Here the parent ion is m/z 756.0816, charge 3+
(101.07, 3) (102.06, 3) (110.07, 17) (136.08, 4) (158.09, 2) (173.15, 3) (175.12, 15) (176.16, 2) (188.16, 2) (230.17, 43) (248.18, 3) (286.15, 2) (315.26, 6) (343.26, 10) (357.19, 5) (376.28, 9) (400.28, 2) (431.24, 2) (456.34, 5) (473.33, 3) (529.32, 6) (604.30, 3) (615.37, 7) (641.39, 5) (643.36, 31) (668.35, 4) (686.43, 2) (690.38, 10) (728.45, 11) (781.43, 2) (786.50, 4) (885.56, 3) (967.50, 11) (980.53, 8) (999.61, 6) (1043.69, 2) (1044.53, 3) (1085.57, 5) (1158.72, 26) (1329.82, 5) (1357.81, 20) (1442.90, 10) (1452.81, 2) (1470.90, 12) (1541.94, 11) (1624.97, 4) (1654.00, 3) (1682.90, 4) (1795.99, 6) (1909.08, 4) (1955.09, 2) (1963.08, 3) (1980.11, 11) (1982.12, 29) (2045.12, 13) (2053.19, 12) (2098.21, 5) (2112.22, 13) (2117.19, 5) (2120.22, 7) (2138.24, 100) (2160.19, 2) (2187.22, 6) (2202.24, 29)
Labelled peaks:
y1: 175.12
y3: 431.24
b1: 343.26
b2: 456.34
b4: 686.43
b5: 1043.69
b6: 1158.72
b8: 1357.81
b9: 1470.90
b10: 1541.94
y1-17: 158.09
y2-17: 286.15
y9-64: 1044.53
b11-64: 1624.97
a1: 315.26
a8: 1329.82
a9: 1442.90
Q immonium: 101.07
E immonium: 102.06
cleaved tag: 230.17
Suggested sequence: (+229.16)-LLTEK(+229.16)DAQIAM(+15.99)M(+15.99)QQR (99%)
Mods: a TMT 6/10/11-plex tag on the N-terminus, a TMT 6/10/11-plex tag on K5, oxidation on M11 and oxidation on M12; Calculated monoisotopic mass: 2265.2227 Da; Protein match: Nuclear mitotic apparatus protein 1 (NUMA1, Q14980); Location: 243-257; Species: Homo sapiens; Residues whose order the peaks leave open: T3-E4, A7-Q8

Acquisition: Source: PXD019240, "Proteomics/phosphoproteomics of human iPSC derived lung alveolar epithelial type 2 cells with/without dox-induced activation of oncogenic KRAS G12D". The sample was sourced from Homo sapiens. Protease used: trypsin. The instrument used was Q Exactive HF-X. Charge deconvolution was applied to those fragments whose charge was readable.